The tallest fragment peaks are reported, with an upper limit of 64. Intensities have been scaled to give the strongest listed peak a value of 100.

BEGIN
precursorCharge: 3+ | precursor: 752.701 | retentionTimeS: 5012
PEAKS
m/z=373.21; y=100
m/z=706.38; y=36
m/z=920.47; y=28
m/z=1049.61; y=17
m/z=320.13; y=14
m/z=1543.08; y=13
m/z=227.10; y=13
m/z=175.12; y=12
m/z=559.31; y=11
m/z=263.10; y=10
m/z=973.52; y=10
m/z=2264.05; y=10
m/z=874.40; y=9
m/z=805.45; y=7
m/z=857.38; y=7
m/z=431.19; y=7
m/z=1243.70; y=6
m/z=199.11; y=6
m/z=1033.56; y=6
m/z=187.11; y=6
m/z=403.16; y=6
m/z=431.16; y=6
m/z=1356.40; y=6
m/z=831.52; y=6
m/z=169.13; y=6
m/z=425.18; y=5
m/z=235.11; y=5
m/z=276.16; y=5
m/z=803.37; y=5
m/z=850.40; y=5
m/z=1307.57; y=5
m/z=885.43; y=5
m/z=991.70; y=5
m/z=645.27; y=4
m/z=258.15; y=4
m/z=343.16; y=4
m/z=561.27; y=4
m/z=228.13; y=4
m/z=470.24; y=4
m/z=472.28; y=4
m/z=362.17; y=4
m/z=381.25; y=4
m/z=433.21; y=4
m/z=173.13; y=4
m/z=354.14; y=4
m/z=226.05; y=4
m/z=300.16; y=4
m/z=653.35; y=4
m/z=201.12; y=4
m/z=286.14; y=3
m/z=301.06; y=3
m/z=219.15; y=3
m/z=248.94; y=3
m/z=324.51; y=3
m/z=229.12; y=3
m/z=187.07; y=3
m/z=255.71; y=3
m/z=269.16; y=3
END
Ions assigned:
  276.16 y2 +EK
  373.21 y3 +P
  187.11 y3²⁺
  472.28 y4 +V
  559.31 y5 +S
  706.38 y6 +F
  805.45 y7 +V
  920.47 y8 +D
  1033.56 y9 +I
  320.13 b3 +N(deam)GF
  433.21 b4 +L
  561.27 b5 +Q
  803.37 b7 +QN
  874.40 b8 +A
  258.15 y2-H2O
  857.38 b8-NH3
  173.13 internal SI-CO
  199.11 internal PE-CO
  201.12 internal SI
  227.10 internal PE
  229.12 internal ID
  235.11 internal FS
  263.10 internal FD
Sequence: N(deam)GFLQQNAFDSIDVFSVPEK
Match confidence: 95%
Modified residues: deamidation on N1 | Calculated mass: 2255.0746 Da | Intensity explained: 61% | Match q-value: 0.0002 | From protein: V-type ATP synthase alpha chain (atpA, A0A0B7GUZ0) | Position in protein: 503-522 | Precursor neutral mass: 2255.081 Da | Stretches of unproven order: N1-F3, Q6-N7, F9-S11, E19-K20

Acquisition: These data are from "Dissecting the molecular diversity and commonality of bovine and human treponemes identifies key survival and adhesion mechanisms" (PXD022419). Sample conditions: organism: Treponema phagedenis; material: cell pellet. Digestion: trypsin. Note that the instrument was Q Exactive.